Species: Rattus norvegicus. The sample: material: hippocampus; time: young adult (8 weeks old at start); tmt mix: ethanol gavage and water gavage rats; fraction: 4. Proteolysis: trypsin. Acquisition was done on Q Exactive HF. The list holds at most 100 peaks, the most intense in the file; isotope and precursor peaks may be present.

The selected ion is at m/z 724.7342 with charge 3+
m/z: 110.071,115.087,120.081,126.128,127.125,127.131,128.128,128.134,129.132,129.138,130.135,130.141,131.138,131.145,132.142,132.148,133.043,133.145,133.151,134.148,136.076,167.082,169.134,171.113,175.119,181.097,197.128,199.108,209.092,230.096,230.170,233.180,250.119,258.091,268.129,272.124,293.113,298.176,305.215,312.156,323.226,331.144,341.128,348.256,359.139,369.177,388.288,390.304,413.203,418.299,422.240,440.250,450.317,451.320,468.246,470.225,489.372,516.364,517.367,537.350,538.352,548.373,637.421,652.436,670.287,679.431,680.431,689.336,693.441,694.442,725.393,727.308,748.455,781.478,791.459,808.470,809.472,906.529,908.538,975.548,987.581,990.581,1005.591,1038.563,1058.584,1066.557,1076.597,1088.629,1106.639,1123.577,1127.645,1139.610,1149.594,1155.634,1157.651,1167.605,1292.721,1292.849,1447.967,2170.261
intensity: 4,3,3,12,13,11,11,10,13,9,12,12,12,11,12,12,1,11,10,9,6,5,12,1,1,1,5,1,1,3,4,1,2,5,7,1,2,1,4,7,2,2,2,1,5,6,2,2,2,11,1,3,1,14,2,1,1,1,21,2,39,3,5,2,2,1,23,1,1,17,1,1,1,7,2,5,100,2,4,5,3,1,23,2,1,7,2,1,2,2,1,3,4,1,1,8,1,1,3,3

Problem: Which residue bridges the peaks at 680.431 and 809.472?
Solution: Subtraction gives 129.041, which matches the residue mass of glutamate (E) (129.043).

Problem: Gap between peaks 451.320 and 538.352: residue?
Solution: The interval measures 87.032 and matches serine (S), residue mass 87.032.

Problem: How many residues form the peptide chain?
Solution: The peptide has 14 residues.

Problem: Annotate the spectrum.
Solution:
451.32,y(1) +K(tmtpro)
538.35,y(2) +S
637.42,y(3) +V
694.44,y(4) +G
908.54,y(6) +VD
1005.59,y(7) +P
1106.64,y(8) +T
418.30,b(1) +(tmtpro)-L
517.37,b(2) +V
680.43,b(3) +Y
809.47,b(4) +E
906.53,b(5) +P
1066.56,b(6) +C(cam)
1167.61,b(7) +T
987.58,y(7)-H2O
1088.63,y(8)-H2O
791.46,b(4)-H2O
1149.59,b(7)-H2O
390.30,a(1)
489.37,a(2)
652.44,a(3)
781.48,a(4)
1038.56,a(6)
1139.61,a(7)
169.13,int PV-CO
171.11,int TP-CO
181.10,int TP-H2O
197.13,int PV
199.11,int TP
230.10,int PC(cam)-CO
258.09,int PC(cam)
272.12,int VDG
293.11,int YE
298.18,int TPV
312.16,int PVD
341.13,int PC(cam)T-H2O
359.14,int PC(cam)T
369.18,int PVDG
413.20,int TPVD
468.25,int PVDGV
670.29,int PC(cam)TPVD
133.04,imm C(cam)
136.08,imm Y
305.22,cleaved tag
126.13,tag reporter
127.13,tag reporter
127.13,tag reporter
128.13,tag reporter
128.13,tag reporter
129.13,tag reporter
129.14,tag reporter
130.14,tag reporter
130.14,tag reporter
131.14,tag reporter
131.15,tag reporter
132.14,tag reporter
132.15,tag reporter
133.15,tag reporter
133.15,tag reporter
134.15,tag reporter

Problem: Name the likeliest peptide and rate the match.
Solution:
1. (tmtpro)-LVYEPC(cam)TPVDGVSK(tmtpro) (99%)

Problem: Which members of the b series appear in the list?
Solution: b1, b2, b3, b4, b5, b6 and b7.

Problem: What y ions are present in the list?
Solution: y1, y2, y3, y4, y6, y7 and y8.

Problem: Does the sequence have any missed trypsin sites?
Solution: Missed sites: 0.